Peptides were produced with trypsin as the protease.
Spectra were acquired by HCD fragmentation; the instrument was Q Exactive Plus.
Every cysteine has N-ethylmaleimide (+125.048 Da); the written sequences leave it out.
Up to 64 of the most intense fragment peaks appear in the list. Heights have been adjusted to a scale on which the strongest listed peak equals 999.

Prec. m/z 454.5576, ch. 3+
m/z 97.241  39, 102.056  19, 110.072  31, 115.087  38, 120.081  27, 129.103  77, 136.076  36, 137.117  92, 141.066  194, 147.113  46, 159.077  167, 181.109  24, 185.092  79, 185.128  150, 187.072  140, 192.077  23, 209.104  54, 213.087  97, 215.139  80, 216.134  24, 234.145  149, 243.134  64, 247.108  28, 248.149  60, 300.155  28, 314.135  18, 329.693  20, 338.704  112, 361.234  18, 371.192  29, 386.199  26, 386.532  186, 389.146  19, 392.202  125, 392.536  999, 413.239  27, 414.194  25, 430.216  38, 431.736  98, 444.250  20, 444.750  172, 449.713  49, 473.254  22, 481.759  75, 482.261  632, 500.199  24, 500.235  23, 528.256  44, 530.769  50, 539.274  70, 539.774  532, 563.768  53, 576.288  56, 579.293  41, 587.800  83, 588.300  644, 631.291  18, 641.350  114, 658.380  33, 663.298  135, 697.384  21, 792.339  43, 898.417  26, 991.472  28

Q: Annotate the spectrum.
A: 185.128 (y1 +R[Label:13C(6)15N(4)]), 300.155 (y2 +D), 338.704 (y5²⁺ +PIR[Label:13C(6)15N(4)]), 431.736 (y7²⁺ +GE), 482.261 (y8²⁺ +T), 539.774 (y9²⁺ +D), 588.300 (y10²⁺ +P), 392.536 (y10³⁺), 187.072 (b2 +AD), 500.199 (b5 +PDT), 473.254 (y8-H2O²⁺), 530.769 (y9-H2O²⁺), 579.293 (y10-H2O²⁺), 159.077 (a2), 185.092 (int(DP-CO)), 213.087 (int(DP)), 314.135 (int(PDT)), 102.056 (imm E)

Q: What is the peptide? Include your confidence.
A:
  ADPDTGEPIR[Label:13C(6)15N(4)]DR[Label:13C(6)15N(4)] - almost certain